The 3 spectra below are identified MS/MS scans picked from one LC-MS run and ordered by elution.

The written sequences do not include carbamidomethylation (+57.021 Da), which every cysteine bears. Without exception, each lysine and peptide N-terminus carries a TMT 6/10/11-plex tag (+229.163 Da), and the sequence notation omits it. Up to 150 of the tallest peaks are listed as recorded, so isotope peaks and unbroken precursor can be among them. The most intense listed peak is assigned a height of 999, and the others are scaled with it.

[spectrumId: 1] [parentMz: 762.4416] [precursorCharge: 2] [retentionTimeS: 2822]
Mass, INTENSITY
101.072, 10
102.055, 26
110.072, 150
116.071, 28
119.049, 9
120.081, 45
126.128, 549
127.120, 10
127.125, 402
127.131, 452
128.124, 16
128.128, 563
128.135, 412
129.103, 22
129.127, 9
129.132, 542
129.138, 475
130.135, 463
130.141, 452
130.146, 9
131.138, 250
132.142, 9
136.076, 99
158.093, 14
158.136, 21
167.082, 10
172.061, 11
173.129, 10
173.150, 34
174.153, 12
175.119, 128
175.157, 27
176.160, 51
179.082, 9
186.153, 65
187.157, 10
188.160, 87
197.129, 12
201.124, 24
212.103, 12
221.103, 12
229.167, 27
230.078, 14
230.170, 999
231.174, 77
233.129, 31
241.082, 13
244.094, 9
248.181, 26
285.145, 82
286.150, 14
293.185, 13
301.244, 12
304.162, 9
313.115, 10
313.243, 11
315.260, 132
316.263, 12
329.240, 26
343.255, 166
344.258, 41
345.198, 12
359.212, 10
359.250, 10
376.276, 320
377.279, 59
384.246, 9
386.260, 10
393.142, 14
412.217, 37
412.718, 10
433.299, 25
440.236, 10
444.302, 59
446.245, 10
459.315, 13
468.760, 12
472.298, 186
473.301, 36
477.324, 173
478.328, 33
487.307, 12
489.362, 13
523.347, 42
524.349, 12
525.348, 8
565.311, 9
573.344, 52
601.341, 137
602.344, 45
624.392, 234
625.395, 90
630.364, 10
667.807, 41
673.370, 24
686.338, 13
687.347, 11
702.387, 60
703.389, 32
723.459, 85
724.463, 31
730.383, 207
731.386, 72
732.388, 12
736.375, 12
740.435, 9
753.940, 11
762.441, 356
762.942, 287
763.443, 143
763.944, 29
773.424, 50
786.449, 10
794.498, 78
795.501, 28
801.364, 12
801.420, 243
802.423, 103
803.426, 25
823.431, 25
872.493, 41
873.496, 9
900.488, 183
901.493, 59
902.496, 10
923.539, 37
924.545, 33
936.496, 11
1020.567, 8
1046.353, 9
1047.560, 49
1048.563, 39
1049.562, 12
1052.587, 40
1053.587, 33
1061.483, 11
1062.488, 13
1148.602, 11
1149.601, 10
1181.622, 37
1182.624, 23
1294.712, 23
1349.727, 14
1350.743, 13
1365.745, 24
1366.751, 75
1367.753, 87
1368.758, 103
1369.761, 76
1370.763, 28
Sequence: LEEEAVFTK
Assignment confidence: almost certain
Species: Mus musculus; Neutral mass: 1522.869 Da
Assignments:
  102.055 immonium E
  120.081 immonium F
  126.128 tag reporter
  127.120 tag reporter
  127.125 tag reporter
  127.131 tag reporter
  128.124 tag reporter
  128.128 tag reporter
  128.135 tag reporter
  129.127 tag reporter
  129.132 tag reporter
  129.138 tag reporter
  130.135 tag reporter
  130.141 tag reporter
  130.146 tag reporter
  131.138 tag reporter
  132.142 tag reporter 13C
  230.170 intact tag
  231.174 intact tag 13C
  315.260 a1+
  316.263 a1+ 13C
  343.255 b1+
  344.258 b1+ 13C
  359.250 y1-NH3+
  376.276 y1+
  377.279 y1+ 13C
  444.302 a2+
  459.315 y2-H2O+
  472.298 b2+
  473.301 b2+ 13C
  477.324 y2+
  478.328 y2+ 13C
  573.344 a3+
  601.341 b3+
  602.344 b3+ 13C
  624.392 y3+
  625.395 y3+ 13C
  702.387 a4+
  703.389 a4+ 13C
  723.459 y4+
  724.463 y4+ 13C
  730.383 b4+
  731.386 b4+ 13C
  732.388 b4+ 13C2
  762.441 prec++
  762.942 prec++ 13C
  763.443 prec++ 13C2
  763.944 prec++ 13C3
  773.424 a5+
  794.498 y5+
  795.501 y5+ 13C
  801.420 b5+
  802.423 b5+ 13C
  803.426 b5+ 13C2
  872.493 a6+
  873.496 a6+ 13C
  900.488 b6+
  901.493 b6+ 13C
  902.496 b6+ 13C2
  923.539 y6+
  924.545 y6+ 13C
  1047.560 b7+
  1048.563 b7+ 13C
  1049.562 b7+ 13C2
  1052.587 y7+
  1053.587 y7+ 13C
  1148.602 b8+
  1149.601 b8+ 13C
  1181.622 y8+
  1182.624 y8+ 13C

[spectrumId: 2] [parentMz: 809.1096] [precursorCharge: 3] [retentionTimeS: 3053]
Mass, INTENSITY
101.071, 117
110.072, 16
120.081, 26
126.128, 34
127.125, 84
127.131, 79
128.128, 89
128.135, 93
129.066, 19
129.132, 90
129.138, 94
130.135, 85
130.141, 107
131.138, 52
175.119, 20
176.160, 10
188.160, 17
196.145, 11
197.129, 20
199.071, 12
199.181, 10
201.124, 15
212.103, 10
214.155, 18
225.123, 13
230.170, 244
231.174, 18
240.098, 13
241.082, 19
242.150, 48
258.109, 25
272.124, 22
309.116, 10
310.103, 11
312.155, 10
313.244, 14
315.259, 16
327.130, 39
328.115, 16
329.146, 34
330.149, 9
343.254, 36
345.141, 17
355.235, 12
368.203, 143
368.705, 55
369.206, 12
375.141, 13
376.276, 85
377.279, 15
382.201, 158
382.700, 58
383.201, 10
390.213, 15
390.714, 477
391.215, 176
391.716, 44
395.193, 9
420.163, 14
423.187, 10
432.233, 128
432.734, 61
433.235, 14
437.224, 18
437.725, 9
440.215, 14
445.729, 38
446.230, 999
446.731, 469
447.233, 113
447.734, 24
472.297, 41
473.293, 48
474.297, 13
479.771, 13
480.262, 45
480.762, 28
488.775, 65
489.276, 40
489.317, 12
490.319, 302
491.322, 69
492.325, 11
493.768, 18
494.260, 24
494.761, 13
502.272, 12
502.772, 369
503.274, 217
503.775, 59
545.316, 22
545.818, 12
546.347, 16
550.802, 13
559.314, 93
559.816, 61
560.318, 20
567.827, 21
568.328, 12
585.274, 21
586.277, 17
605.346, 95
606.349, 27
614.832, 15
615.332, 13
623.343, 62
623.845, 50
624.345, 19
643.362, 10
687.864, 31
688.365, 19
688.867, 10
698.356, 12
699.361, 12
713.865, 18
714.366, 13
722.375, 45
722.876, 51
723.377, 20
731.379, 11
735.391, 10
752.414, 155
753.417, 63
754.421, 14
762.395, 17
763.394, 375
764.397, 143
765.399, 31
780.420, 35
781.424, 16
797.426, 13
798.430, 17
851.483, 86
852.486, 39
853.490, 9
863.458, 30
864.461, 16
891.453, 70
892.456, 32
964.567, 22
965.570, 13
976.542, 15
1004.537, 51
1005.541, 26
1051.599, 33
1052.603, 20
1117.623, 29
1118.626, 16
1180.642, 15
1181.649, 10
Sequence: LEGD(-h2o)HQLLQESLVFDNK
Assignment confidence: highly likely
Species: Mus musculus; Neutral mass: 2424.307 Da
Assignments:
  101.071 immonium Q
  110.072 immonium H
  120.081 immonium F
  126.128 tag reporter
  127.125 tag reporter
  127.131 tag reporter
  128.128 tag reporter
  128.135 tag reporter
  129.132 tag reporter
  129.138 tag reporter
  130.135 tag reporter
  130.141 tag reporter
  131.138 tag reporter
  201.124 internal SL
  214.155 internal QL-CO
  230.170 intact tag
  231.174 intact tag 13C
  240.098 internal QE-H2O
  242.150 internal QL
  258.109 internal QE
  315.259 a1+
  327.130 internal QES-H2O
  343.254 b1+
  345.141 internal QES
  355.235 internal QLL
  376.276 y1+
  377.279 y1+ 13C
  382.201 b5++
  382.700 b5++ 13C
  383.201 b5++ 13C2
  420.163 internal GD(-h2o)HQ
  437.224 b6-H2O++
  437.725 b6-H2O++ 13C
  446.230 b6++
  446.731 b6++ 13C
  447.233 b6++ 13C2
  447.734 b6++ 13C3
  472.297 b2+
  473.293 y2-NH3+
  474.297 y2-NH3+ 13C
  490.319 y2+
  491.322 y2+ 13C
  492.325 y2+ 13C2
  493.768 b7-H2O++
  494.260 b7-NH3++
  494.761 b7-NH3++ 13C
  502.772 b7++
  503.274 b7++ 13C
  503.775 b7++ 13C2
  550.802 b8-NH3++
  559.314 b8++
  559.816 b8++ 13C
  560.318 b8++ 13C2
  605.346 y3+
  606.349 y3+ 13C
  614.832 b9-NH3++
  615.332 b9-NH3++ 13C
  623.343 b9++
  623.845 b9++ 13C
  624.345 b9++ 13C2
  687.864 b10++
  688.365 b10++ 13C
  688.867 b10++ 13C2
  722.375 b11-H2O++
  722.876 b11-H2O++ 13C
  723.377 b11-H2O++ 13C2
  731.379 b11++
  735.391 y4-NH3+
  752.414 y4+
  753.417 y4+ 13C
  754.421 y4+ 13C2
  763.394 b5+
  764.397 b5+ 13C
  765.399 b5+ 13C2
  851.483 y5+
  852.486 y5+ 13C
  853.490 y5+ 13C2
  863.458 a6+
  864.461 a6+ 13C
  891.453 b6+
  892.456 b6+ 13C
  964.567 y6+
  965.570 y6+ 13C
  976.542 a7+
  1004.537 b7+
  1005.541 b7+ 13C
  1051.599 y7+
  1052.603 y7+ 13C
  1117.623 b8+
  1118.626 b8+ 13C
  1180.642 y8+
  1181.649 y8+ 13C

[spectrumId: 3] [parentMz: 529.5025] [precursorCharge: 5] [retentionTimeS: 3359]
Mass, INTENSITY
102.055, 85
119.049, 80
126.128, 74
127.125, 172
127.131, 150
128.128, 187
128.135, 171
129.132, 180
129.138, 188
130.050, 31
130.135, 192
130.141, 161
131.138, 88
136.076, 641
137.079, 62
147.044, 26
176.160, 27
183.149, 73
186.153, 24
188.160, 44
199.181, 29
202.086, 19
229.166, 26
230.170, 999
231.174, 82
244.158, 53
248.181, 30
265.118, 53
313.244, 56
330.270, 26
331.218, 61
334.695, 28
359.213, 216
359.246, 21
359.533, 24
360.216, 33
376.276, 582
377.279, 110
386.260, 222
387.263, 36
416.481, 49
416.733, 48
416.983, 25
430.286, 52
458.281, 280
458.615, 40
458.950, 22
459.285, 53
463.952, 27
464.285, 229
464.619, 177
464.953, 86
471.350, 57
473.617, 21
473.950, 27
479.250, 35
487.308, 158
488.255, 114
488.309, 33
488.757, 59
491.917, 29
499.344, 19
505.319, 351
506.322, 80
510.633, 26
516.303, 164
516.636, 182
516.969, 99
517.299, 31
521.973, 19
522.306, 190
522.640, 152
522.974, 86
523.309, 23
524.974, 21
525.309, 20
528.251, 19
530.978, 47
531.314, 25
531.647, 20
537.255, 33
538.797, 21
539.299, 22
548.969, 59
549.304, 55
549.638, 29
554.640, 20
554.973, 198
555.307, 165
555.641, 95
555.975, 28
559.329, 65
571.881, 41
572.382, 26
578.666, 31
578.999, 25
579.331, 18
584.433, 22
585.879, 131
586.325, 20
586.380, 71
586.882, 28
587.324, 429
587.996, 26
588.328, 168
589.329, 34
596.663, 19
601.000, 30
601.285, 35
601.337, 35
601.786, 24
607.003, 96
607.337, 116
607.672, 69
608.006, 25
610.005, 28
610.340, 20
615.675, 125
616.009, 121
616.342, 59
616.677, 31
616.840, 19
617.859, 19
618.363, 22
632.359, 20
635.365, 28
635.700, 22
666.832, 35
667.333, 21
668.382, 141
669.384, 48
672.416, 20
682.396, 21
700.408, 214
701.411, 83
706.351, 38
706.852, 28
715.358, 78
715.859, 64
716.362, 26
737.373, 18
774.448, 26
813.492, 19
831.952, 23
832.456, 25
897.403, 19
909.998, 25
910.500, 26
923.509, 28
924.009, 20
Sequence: EVELLKPIEDVTIYEK with a calcium ion in place of two protons (+37.947 Da); the site is not settled
Assignment confidence: highly likely
Species: Mus musculus; Neutral mass: 2642.476 Da
Assignments:
  102.055 immonium E
  126.128 tag reporter
  127.125 tag reporter
  127.131 tag reporter
  128.128 tag reporter
  128.135 tag reporter
  129.132 tag reporter
  129.138 tag reporter
  130.135 tag reporter
  130.141 tag reporter
  131.138 tag reporter
  136.076 immonium Y
  137.079 immonium Y 13C
  230.170 intact tag
  231.174 intact tag 13C
  244.158 y2-H2O++
  331.218 a1+
  334.695 y3++
  359.213 b1+
  359.246 y1-NH3+
  360.216 b1+ 13C
  376.276 y1+
  377.279 y1+ 13C
  430.286 a2+
  458.281 b2+
  459.285 b2+ 13C
  471.350 internal LK
  487.308 y2-H2O+
  488.309 y2-H2O+ 13C
  505.319 y2+
  506.322 y2+ 13C
  559.329 a3+
  584.433 internal LLK
  585.879 b6++
  586.380 b6++ 13C
  586.882 b6++ 13C2
  587.324 b3+
  588.328 b3+ 13C
  589.329 b3+ 13C2
  668.382 y3+
  669.384 y3+ 13C
  672.416 a4+
  682.396 b4-H2O+
  700.408 b4+
  701.411 b4+ 13C
  737.373 y10++
  774.448 b9++
  813.492 b5+
  831.952 b10++
  832.456 b10++ 13C
  923.509 b12-NH3++
  924.009 b12-NH3++ 13C

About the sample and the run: The biological source of the sample is Mus musculus. Sample conditions: strain: C57BL/6 background; material: tibialis anterior muscle; health: mixed: healthy and Duchenne muscular dystrophy models; time: 16 weeks of age; multiplexed genotypes: wild type, mdx, mdx52 (3 mice each); fraction: IEF fraction 33. The peptides come from proteins digested with trypsin. Acquisition: HCD on Q Exactive.